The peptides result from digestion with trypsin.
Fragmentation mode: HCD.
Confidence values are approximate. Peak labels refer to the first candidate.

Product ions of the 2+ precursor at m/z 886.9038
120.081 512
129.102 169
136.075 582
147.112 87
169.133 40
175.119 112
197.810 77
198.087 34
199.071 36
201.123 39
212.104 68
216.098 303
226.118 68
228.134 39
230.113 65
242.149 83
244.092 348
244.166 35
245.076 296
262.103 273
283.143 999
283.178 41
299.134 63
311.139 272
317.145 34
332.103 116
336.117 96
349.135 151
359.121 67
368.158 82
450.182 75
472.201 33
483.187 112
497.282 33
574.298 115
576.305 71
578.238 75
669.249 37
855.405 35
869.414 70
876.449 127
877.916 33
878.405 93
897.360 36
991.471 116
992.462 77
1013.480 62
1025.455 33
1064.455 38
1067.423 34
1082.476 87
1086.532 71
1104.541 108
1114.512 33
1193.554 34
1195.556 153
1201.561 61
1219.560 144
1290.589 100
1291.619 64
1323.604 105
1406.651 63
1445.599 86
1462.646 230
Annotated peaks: 283.14 -> a2, 136.08 -> imm. Y, 120.08 -> imm. F, 244.09 -> y2-H2O, 216.10 -> int SQ, 245.08 -> y2-NH3, 262.10 -> y2, 311.14 -> b2, 1462.65 -> y14, 1195.56 -> b11, 349.14 -> y3, 1219.56 -> y11, 876.45 -> y8, 991.47 -> y9, 332.10 -> y3-NH3, 483.19 -> b4, 1104.54 -> y10, 1323.60 -> b12, 336.12 -> int YGD, 1082.48 -> b10, 242.15 -> int IQ, 368.16 -> b3, 578.24 -> y5, 450.18 -> y4, 1086.53 -> y10-H2O, 212.10 -> int QT-H2O, 359.12 -> int GDAD, 230.11 -> int QT, 1406.65 -> b13-H2O, 299.13 -> int QTS-H2O, 1201.56 -> y11-H2O, 1064.46 -> b10-H2O, 669.25 -> b6, 897.36 -> b8, 198.09 -> int SQ-H2O, 317.15 -> int QTS, 1025.46 -> b9
Candidate: FYGDADLDKGIQTSQD
Reliability: confident
Chemical formula: C76H113N19O30
Intensity explained: 78%
Bonds covered: 13 of 15
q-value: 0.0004
Precursor neutral mass: 1771.793 Da
Peptide ends: one end was not made by the enzyme